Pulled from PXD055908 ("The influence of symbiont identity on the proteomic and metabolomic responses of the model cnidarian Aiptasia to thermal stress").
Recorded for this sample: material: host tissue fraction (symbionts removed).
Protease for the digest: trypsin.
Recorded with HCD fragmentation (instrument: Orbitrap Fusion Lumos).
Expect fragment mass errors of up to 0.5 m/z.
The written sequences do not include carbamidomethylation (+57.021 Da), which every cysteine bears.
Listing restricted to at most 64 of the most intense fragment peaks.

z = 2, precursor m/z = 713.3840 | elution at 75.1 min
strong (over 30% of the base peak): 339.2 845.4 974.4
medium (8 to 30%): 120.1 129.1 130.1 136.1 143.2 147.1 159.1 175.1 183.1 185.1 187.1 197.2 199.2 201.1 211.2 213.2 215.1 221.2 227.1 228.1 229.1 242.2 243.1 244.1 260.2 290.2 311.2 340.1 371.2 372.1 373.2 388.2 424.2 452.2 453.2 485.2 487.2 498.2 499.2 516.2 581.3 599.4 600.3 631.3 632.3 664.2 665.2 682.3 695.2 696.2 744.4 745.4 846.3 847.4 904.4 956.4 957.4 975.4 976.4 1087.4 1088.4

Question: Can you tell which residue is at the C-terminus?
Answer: K, that is, lysine.

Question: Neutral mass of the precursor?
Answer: 1424.753 Da, which is the difference m/z − 1.00728 multiplied by 2.

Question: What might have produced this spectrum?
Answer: (-17.03)-QVQIETLDQQLK (prob. 0.99)

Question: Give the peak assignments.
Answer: 339.2 = b3, 974.4 = y8, 845.4 = y7, 975.4 = y8 isotope, 631.3 = y5, 846.3 = y7 isotope, 452.2 = b4, 147.1 = y1, 260.2 = y2, 744.4 = y6, 183.1 = a2, 211.2 = b2, 424.2 = a4, 516.2 = y4, 632.3 = y5 isotope, 499.2 = y4-NH3, 371.2 = y3-NH3, 311.2 = a3, 664.2 = b6-H2O, 242.2 = y2-H2O, 581.3 = b5, 388.2 = y3, 745.4 = y6 isotope, 682.3 = b6, 498.2 = y4-H2O